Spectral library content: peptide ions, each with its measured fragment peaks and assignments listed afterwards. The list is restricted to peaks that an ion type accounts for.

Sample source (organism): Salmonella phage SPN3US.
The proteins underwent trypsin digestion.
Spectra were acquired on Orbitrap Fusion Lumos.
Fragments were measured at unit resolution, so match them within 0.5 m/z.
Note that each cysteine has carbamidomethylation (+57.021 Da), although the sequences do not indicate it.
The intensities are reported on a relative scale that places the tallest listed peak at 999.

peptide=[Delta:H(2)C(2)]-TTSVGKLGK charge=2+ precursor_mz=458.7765
128.09	999	b1
147.08	187	y1
187.12	114	y2-NH3
201.13	203	a2
211.23	103	b2-H2O
229.17	126	b2
288.23	230	a3
317.26	237	y3
397.23	167	b4-H2O
445.23	171	y4
472.36	715	b5
Confidence: 85%

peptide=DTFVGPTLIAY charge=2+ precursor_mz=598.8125
120.09	561	imm(F)
136.00	379	imm(Y)
165.07	308	y1-NH3
182.08	999	y1
189.07	109	a2
199.14	184	b2-H2O
217.18	144	b2
253.21	616	y2
346.18	453	b3-H2O
364.16	250	b3
435.19	64	a4
463.26	155	b4
520.25	101	b5
700.47	149	b7-H2O
718.35	110	b7
813.45	208	b8-H2O
831.54	125	b8
926.58	56	b9-H2O
Confidence: 99%